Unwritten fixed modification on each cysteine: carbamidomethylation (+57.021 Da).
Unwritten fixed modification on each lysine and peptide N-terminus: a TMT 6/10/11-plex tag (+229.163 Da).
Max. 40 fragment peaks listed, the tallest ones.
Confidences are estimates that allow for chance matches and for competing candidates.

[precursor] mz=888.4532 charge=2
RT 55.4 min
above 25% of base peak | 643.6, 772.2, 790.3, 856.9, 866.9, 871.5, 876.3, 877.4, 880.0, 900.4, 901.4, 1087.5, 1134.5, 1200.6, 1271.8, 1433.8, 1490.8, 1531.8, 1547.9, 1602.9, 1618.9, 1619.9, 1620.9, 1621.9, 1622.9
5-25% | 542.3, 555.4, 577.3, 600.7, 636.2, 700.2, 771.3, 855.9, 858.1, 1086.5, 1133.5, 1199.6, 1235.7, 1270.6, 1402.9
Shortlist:
1. GGPTTGAEWLAMEAR (0.99)
Chemical formula: C74[13C]4H123N20[15N]O24S
Precursor mass error: +2.4 ppm
Intensity explained: 16%
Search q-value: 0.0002
Source protein: Speckle targeted PIP5K1A-regulated poly(A) polymerase (Tut1, Q8R3F9)
Location: 789-803
Organism: Mus musculus
Order not shown by the fragments: G1-T4, M12-R15
Assigned peaks: {"900.4": "b_8", "876.3": "y_7", "1199.6": "b_10", "542.3": "b_4", "1133.5": "y_10", "771.3": "b_7", "1270.6": "b_11", "1086.5": "b_9", "577.3": "y_5", "700.2": "b_6"}

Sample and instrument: The sample was obtained from Mus musculus. Conditions of this sample: material: liver; strain: Collaborative Cross inbred strains (mixed); mixed: 10 Collaborative Cross mice of both sexes plus pooled reference channel. Cleavage enzyme: trypsin. Acquisition details: instrument Orbitrap Fusion Lumos, fragmentation CID. Fragment tolerance: 0.5 m/z.